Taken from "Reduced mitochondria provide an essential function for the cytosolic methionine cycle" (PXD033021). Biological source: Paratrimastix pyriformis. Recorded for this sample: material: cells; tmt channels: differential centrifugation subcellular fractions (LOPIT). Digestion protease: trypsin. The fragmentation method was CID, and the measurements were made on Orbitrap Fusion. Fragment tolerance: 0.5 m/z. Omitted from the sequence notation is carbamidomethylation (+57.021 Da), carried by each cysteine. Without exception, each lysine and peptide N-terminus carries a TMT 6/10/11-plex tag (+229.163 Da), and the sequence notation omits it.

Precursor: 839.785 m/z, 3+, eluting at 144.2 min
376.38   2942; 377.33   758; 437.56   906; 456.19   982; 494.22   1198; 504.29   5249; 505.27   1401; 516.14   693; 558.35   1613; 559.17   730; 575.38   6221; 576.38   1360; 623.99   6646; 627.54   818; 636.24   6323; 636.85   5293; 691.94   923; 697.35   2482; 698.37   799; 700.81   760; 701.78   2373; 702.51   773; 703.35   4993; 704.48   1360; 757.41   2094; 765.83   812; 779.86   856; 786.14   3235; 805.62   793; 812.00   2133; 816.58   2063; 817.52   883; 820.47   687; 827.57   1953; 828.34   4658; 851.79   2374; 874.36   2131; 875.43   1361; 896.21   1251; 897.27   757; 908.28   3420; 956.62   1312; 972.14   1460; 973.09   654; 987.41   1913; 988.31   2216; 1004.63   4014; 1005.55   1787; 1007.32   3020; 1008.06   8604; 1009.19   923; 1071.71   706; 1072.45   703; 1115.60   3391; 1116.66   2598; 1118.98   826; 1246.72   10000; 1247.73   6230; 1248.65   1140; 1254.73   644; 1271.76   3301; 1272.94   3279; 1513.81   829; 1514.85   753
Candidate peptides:
1) ASQN[Deamidated]GWIQMPGLGMLQAQK - 90%
2) ASQ[Deamidated]NGWIQMPGLGMLQAQK - 5%
The peaks do not settle the modification site.
Modified residues: deamidation on N4
Molecular formula: C105[13C]8H183N27[15N]2O31S2
Calculated monoisotopic mass: 2516.3285 Da
Explained intensity: 70%
Bond coverage: 13 of 18
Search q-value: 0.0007
Protein: Phytoene dehydrogenase (PAPYR_5236, A0ABQ8UIA1)
Position in protein: 576-594
Organism: Paratrimastix pyriformis
Precursor neutral mass: 2516.333 Da
Peaks accounted for, taking the likeliest candidate: 376.38 is y(1), 377.33 is y(1) M+1, 504.29 is y(2), 505.27 is y(2) M+1, 516.14 is b(3), 558.35 is y(3)-NH3 or b(8)++, 575.38 is y(3), 576.38 is y(3) M+1, 623.99 is b(9)++, 636.24 is y(10)++, 691.94 is b(11)-H2O++, 700.81 is b(11)++, 701.78 is y(11)++, 703.35 is y(4), 704.48 is y(4) M+1, 765.83 is y(12)++, 786.14 is b(13)++, 816.58 is y(5), 817.52 is y(5) M+1, 851.79 is b(14)++, 874.36 is b(6), 875.43 is b(6) M+1, 908.28 is b(15)++, 972.14 is b(16)++, 987.41 is b(7), 1004.63 is y(7), 1005.55 is y(7) M+1, 1007.32 is b(17)++, 1071.71 is b(18)++, 1115.60 is b(8), 1116.66 is b(8) M+1, 1246.72 is b(9), 1247.73 is b(9) M+1, 1254.73 is y(10)-NH3, 1271.76 is y(10), 1272.94 is y(10) M+1, 1513.81 is b(12), 1514.85 is b(12) M+1